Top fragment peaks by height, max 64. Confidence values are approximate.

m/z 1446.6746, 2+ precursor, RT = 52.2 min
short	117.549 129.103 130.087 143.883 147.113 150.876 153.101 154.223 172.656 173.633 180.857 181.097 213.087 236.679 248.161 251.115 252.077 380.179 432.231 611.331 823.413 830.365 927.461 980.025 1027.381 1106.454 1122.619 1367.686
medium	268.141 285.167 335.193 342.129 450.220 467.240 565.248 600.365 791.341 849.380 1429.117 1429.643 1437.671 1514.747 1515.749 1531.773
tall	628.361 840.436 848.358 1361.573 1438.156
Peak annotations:
m/z 129.103: y1-H2O+
m/z 130.087: y1-NH3+
m/z 147.113: y1+
m/z 213.087: internal PD
m/z 248.161: y2+
m/z 268.141: b2-NH3+
m/z 285.167: b2+
m/z 335.193: y3+
m/z 342.129: internal PED
m/z 432.231: b3+
m/z 450.220: y4+
m/z 565.248: y5+
m/z 600.365: a5+
m/z 611.331: b5-NH3+
m/z 628.361: b5+
m/z 791.341: y7+
m/z 823.413: b7-NH3+
m/z 840.436: b7+
m/z 848.358: y8+
m/z 927.461: b8+
m/z 1106.454: y10+
m/z 1361.573: y13+
m/z 1367.686: b12-NH3+
m/z 1437.671: parent-H2O++
m/z 1438.156: parent-NH3++
m/z 1514.747: b13-NH3+
m/z 1515.749: b13-NH3+ isotope
m/z 1531.773: b13+
Top candidate: QRFPVPDSVLNMFPGTEEGPEDDSTK
Probability: 0.99
Molecular formula: C125H190N32O45S
Precursor error: +2.2 ppm
Backbone bonds with an ion: 14 of 25
Source protein: U6 snRNA phosphodiesterase 1 (USB1, Q9BQ65)
Position in protein: 41-66
Order not shown by the fragments: Q1-R2, P4-V5, P6-D7, V9-F13, P14-T16, P20-E21

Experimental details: The sample was prepared from Homo sapiens. Proteins were cut into peptides with trypsin. Dissociation method: HCD.